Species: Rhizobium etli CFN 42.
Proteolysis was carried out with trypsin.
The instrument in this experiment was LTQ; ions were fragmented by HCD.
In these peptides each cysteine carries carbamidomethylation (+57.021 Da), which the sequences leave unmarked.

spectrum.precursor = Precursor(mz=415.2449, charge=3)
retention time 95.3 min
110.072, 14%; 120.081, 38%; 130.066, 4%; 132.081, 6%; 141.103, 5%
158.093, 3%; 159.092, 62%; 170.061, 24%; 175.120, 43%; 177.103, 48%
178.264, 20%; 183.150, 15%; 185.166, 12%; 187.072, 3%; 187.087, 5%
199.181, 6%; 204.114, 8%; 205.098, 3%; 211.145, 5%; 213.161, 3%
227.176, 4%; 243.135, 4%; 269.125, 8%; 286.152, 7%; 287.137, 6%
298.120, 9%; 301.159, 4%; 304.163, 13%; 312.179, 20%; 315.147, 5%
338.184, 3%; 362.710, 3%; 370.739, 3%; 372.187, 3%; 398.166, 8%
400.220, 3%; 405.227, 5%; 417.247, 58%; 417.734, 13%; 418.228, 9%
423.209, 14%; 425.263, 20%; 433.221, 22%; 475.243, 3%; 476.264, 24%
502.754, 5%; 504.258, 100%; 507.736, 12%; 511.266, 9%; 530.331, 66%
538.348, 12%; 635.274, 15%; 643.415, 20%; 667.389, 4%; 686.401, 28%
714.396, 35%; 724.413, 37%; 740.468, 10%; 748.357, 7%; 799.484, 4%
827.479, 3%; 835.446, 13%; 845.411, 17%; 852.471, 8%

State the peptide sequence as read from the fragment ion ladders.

In neutral form, the 3+ precursor at m/z 415.2449 has a mass of 1242.713 Da.

Beginning at water plus a proton (19.018), read the y ions from the C-terminus:
y1 175.120: +156.102 = R
y2 304.163: +129.043 = E
y3 417.247: +113.084 = L/I
y4 530.331: +113.084 = L/I
y5 643.415: +113.084 = L/I
y6 740.468: +97.053 = P
Final y -> MH+: 503.25 = a stretch of undetermined residues

b ions in order from the N-terminus, measured from a proton (1.007):
b2 286.152: +285.145 = possibly E + R, or V + W (order not shown)
b3 433.221: +147.069 = F
b4 504.258: +71.037 = A
b6 714.396: +210.138 = possibly L/I + P (order not shown)
b7 827.479: +113.083 = L/I
From the last b ion to the whole peptide (MH+ - H2O): 398.23 = a stretch of undetermined residues

Result: [gap 285.145]FAPLLLER, incomplete where a mass is shown. Read L as L or I.

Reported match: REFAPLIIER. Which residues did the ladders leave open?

Gap 285.145 -> RE (285.144)
Whole peptide: calculated 1242.708 Da, measured 1242.713.

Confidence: confident
Peak assignments: y1 175.120, y2 304.163, y3 417.247, y4 530.331, y5 643.415, y6 740.468, y6 2+ 370.739, b2 286.152, b3 433.221, b4 504.258, b5 2+ 301.159, b6 714.396, b7 827.479, y1-NH3 158.093, y2-NH3 287.137, y3-NH3 400.220, b2-NH3 269.125, a3 405.227, a4 476.264, a6 686.401, a7 799.484, internal-PL-CO 183.150, internal-LI-CO 199.181, internal-PL 211.145, internal-LI 227.176, internal-IE 243.135, imm F 120.081
Probably mixed in: GFWQGEIIHR, charge 3, m/z 414.89; its peaks: b2 205.098, y2 312.179, y3 425.263, y4 538.348, y5 667.389, y6 724.413, y7 852.471